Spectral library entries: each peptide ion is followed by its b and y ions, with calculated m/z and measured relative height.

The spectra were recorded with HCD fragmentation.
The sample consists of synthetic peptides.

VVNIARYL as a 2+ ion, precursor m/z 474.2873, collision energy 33
199.144	150	b2
295.165	20	y2
313.187	80	b3
451.266	40	y3
522.303	300	y4
635.388	170	y5
653.409	20	b6
749.430	999	y6
848.499	130	y7

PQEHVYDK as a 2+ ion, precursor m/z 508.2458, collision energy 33
147.113	999	y1
226.119	879	b2
246.614	90	b4 2+
262.140	929	y2
296.148	70	b5 2+
355.161	410	b3
425.203	809	y3
435.193	140	b7 2+
459.719	70	y7 2+
492.220	819	b4
524.271	410	y4
591.289	539	b5
661.330	480	y5
754.352	200	b6
790.373	779	y6
869.379	280	b7
918.432	609	y7

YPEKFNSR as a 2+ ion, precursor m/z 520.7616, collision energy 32
175.119	20	y1
261.123	70	b2
262.151	10	y2
326.182	30	y5 2+
376.194	50	y3
390.166	40	b3
390.704	40	y6 2+
439.230	999	y7 2+
518.261	20	b4
523.262	230	y4
651.357	260	y5
780.400	330	y6
877.453	150	y7

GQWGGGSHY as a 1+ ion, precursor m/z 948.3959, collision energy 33
186.087	100	b2
319.140	999	y2
372.167	30	b3
406.172	290	y3
429.188	30	b4
463.194	170	y4
486.210	20	b5
520.215	300	y5
543.231	30	b6
577.237	579	y6
630.263	70	b7
763.316	559	y7
767.322	330	b8
891.374	20	y8

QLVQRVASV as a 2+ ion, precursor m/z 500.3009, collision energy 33
118.086	120	y1
205.118	310	y2
242.150	100	b2
276.155	20	y3
341.218	60	b3
398.245	10	b7 2+
441.761	220	b8 2+
531.325	190	y5
625.378	30	b5
659.383	569	y6
724.446	20	b6
758.452	999	y7
795.484	50	b7
871.536	130	y8
882.516	20	b8

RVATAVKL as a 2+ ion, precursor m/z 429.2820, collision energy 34
132.102	40	y1
260.197	330	y2
359.265	10	y3
428.262	40	b4
499.299	450	b5
598.367	999	b6
726.462	60	b7

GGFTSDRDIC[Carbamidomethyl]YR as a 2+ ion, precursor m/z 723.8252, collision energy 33
115.050	10	b2
175.119	420	y1
262.119	190	b3
338.182	120	y2
363.166	100	b4
441.716	999	y6 2+
475.222	20	b9 2+
498.213	150	y3
499.230	60	y7 2+
542.746	50	y8 2+
555.238	20	b10 2+
565.225	10	b6
593.269	40	y9 2+
611.297	589	y4
636.769	20	b11 2+
666.804	50	y10 2+
695.314	10	y11 2+
721.326	70	b7
726.324	180	y5
836.353	470	b8
949.437	110	b9
1109.468	120	b10
1272.531	80	b11

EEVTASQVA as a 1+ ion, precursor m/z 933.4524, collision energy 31
189.123	72	y2
259.092	999	b2
317.182	93	y3
358.161	566	b3
404.214	62	y4
459.209	309	b4
475.251	21	y5
530.246	319	b5
617.278	196	b6
745.336	155	b7
844.405	72	b8